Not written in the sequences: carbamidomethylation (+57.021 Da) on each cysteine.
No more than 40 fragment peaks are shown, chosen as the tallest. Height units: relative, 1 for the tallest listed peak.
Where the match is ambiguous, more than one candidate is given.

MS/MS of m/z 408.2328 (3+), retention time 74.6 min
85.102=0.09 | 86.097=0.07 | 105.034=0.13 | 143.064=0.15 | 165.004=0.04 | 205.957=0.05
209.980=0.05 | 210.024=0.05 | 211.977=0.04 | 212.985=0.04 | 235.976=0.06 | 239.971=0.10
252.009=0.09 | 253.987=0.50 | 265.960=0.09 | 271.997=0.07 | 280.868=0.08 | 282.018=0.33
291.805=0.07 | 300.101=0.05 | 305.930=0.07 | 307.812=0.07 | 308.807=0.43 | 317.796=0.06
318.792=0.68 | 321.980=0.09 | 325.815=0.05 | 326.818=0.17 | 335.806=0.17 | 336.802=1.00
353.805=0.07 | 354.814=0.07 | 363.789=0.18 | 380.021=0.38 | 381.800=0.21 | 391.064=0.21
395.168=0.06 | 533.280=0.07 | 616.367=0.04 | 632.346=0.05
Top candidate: EHQIVDQLIK
Confidence: low, 60%
Fragment ions:
m/z 86.097: Imm-L/I
m/z 395.168: b3
m/z 616.367: y5

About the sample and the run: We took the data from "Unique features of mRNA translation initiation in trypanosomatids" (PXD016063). The study covers Leishmania tarentolae and Trypanosoma cruzi strain CL Brener. The digest was prepared with trypsin. Data were collected on Q Exactive.